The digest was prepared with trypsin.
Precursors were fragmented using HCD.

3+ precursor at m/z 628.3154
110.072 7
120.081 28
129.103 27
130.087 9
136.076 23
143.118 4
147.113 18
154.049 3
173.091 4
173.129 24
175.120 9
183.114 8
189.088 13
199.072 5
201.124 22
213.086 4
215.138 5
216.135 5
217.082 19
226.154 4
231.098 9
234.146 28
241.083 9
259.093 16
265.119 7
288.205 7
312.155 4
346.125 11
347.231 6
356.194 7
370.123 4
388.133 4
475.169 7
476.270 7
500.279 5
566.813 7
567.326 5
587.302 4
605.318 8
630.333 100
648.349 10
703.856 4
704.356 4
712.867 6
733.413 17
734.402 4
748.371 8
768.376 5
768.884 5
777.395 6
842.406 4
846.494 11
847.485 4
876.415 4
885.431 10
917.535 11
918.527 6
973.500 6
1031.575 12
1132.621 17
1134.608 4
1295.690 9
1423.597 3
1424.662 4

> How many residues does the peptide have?
Its length is 16 residues.

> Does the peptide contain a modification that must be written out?
No.

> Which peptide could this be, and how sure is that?
ISEEEYTNAIKEEISK [0.99]

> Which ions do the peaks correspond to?
y1-H2O+ 129.103, y1-NH3+ 130.087, imm. Y 136.076, y1+ 147.113, a2+ 173.129, b2-H2O+ 183.114, int SE-CO 189.088, int SE-H2O 199.072, b2+ 201.124, y2-H2O+ 216.135, int SE 217.082, int EE-CO 231.098, y2+ 234.146, int EE-H2O 241.083, int EE 259.093, int YT 265.119, b3-H2O+ 312.155, int SEE 346.125, y3+ 347.231, int SEEE 475.169, y4+ 476.270, y10++ 566.813, y5-H2O+ 587.302, y5+ 605.318, y11++ 648.349, y12-NH3++ 704.356, y12++ 712.867, y6+ 733.413, y13-NH3++ 768.884, y13++ 777.395, y7+ 846.494, y15++ 885.431, y8+ 917.535, y9+ 1031.575, y10+ 1132.621, y11+ 1295.690

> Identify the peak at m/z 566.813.
The ion y10++ accounts for m/z 566.813: the last 10 residues (TNAIKEEISK), charge 2+.

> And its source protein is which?
5-methyltetrahydropteroyltriglutamate--homocysteine S-methyltransferase (CFC21_063991, A0A9R1H0S2), residues 500 to 515 (other genes whose proteins hold it: 9).

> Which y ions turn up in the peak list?
y1, y2, y3, y4, y5, y6, y7, y8, y9, y10, y11, y12, y13 and y15.

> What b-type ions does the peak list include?
b2.